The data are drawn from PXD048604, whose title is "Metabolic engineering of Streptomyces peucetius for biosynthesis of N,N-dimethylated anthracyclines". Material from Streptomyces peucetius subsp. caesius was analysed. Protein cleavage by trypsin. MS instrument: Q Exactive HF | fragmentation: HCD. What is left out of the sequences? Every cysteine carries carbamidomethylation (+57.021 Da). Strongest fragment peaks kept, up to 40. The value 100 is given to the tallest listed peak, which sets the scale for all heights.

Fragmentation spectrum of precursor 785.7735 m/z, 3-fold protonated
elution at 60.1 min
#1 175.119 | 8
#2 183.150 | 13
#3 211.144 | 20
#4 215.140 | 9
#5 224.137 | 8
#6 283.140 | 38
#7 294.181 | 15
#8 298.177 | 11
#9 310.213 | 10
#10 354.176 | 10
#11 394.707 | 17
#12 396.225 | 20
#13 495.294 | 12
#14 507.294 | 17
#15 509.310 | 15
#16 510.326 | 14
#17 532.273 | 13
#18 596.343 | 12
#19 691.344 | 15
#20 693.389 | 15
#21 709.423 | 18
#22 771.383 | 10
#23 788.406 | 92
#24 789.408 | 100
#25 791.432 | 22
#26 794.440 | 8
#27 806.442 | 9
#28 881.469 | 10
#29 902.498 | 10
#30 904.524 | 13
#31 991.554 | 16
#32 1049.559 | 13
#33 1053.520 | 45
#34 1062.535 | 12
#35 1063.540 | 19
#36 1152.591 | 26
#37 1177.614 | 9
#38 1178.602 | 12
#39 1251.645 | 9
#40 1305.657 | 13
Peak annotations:
283.14 → PGQ internal
294.18 → y2
298.18 → b3
310.21 → PLV internal
354.18 → APGQ internal
396.23 → PGQI internal
495.29 → PGQIV internal
507.29 → y4
509.31 → PLVGAA internal
510.33 → b5
693.39 → y6
709.42 → b8
794.44 → y7
881.47 → y8
991.55 → b11
1053.52 → y10
1152.59 → y11
1251.65 → y12
Peptide: ISPLVGAAPGQIVVGDSTSVNVFK 0.99
Molecular formula: C106H175N27O33; Monoisotopic mass: 2354.2846 Da; Precursor mass error: +6.0 ppm; Intensity explained: 41%; Bonds covered: 12 of 23; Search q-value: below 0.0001; Precursor neutral mass: 2354.299 Da